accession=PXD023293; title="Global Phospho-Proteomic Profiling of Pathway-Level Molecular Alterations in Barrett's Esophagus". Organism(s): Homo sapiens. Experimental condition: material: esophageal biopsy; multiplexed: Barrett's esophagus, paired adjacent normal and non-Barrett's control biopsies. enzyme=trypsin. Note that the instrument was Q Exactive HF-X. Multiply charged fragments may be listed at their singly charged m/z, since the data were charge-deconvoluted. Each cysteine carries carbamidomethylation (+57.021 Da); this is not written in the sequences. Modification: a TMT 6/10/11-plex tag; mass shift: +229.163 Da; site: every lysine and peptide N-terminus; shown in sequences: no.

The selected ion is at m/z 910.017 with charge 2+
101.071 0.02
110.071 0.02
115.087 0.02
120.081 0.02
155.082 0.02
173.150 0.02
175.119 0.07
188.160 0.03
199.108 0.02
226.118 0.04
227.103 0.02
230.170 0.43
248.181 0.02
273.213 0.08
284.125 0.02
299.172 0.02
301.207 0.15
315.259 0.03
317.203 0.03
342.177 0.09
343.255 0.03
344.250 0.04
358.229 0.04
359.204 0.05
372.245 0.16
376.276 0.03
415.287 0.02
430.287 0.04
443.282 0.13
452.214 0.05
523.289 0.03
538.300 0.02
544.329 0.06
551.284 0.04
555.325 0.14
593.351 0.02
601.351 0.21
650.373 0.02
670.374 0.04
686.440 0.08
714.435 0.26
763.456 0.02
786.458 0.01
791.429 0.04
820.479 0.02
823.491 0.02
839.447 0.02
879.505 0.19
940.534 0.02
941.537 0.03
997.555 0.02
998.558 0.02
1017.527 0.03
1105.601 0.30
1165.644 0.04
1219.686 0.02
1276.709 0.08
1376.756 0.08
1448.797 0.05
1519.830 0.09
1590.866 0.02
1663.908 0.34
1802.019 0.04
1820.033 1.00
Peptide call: AAATGLPEGPAVPVPSR
Match confidence: 0.99
From protein: Zinc transporter ZIP11 (SLC39A11, Q8N1S5)
Residues: 164-180
Species: Homo sapiens
Precursor neutral mass: 1818.019 Da
Stretches of unproven order: P7-E8, P10-A11, P13-V14, P15-S16
Ion assignments: 155.082 = int(GP), 175.119 = y1, 199.108 = int(PE-CO), 226.118 = int(GPA), 227.103 = int(PE), 230.170 = cleaved tag, 273.213 = a1, 284.125 = int(PEG), 301.207 = b1, 342.177 = y3-NH3, 344.250 = a2, 359.204 = y3, 372.245 = b2, 415.287 = a3, 443.282 = b3, 452.214 = int(PEGPA), 538.300 = y5-NH3, 544.329 = b4, 551.284 = int(PEGPAV), 555.325 = y5, 601.351 = b5, 686.440 = a6, 714.435 = b6, 879.505 = y9, 940.534 = b8, 941.537 = b8 M+1, 997.555 = b9, 998.558 = b9 M+1, 1105.601 = y11, 1165.644 = b11, 1376.756 = y14